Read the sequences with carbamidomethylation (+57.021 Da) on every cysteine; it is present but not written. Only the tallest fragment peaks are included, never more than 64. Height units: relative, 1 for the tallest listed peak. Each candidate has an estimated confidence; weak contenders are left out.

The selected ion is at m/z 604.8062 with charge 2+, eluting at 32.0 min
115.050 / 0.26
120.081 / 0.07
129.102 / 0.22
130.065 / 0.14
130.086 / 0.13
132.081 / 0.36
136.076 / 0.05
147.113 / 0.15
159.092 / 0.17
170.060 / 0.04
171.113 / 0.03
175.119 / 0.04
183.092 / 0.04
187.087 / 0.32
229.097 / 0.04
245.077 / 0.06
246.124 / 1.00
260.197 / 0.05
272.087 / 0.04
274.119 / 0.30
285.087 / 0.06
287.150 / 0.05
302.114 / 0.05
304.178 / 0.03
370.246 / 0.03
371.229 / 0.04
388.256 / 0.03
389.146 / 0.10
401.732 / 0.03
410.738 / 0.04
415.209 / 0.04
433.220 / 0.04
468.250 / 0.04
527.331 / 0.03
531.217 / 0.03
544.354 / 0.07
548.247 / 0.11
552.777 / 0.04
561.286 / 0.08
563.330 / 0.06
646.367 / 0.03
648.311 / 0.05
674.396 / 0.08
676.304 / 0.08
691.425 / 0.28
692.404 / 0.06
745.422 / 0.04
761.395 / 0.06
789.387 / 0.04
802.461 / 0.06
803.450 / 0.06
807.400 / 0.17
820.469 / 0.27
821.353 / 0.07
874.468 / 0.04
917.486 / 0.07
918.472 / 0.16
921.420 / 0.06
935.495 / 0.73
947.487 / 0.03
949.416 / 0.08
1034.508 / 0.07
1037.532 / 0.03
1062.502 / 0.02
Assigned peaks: 147.113 y1, 260.197 y2, 388.256 y3, 544.354 y4, 691.425 y5, 820.469 y6, 410.738 y6 2+, 935.495 y7, 468.250 y7 2+, 561.286 y8 2+, 274.119 b2, 389.146 b3, 821.353 b6, 949.416 b7, 1062.502 b8, 129.102 y1-H2O, 130.086 y1-NH3, 370.246 y3-H2O, 371.229 y3-NH3, 527.331 y4-NH3, 674.396 y5-NH3, 802.461 y6-H2O, 401.732 y6-H2O 2+, 917.486 y7-H2O, 918.472 y7-NH3, 552.777 y8-NH3 2+, 246.124 a2, 921.420 a7, 1034.508 a8, 245.077 int(DE), 302.114 int(WD), 304.178 int(FR), 415.209 int(EFR-H2O), 433.220 int(EFR), 548.247 int(DEFR), 120.081 immonium F, 159.092 immonium W
Rank 1: SWDEFRQLK 99%
Modifications: none | Formula: C55H81N15O16 | Bonds covered: 8 of 8 | Neutral mass: 1207.598 Da | Stretches of unproven order: none

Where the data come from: Sample details: run type: standard. Method used for fragmentation: HCD. These are synthetic peptides, not a digest.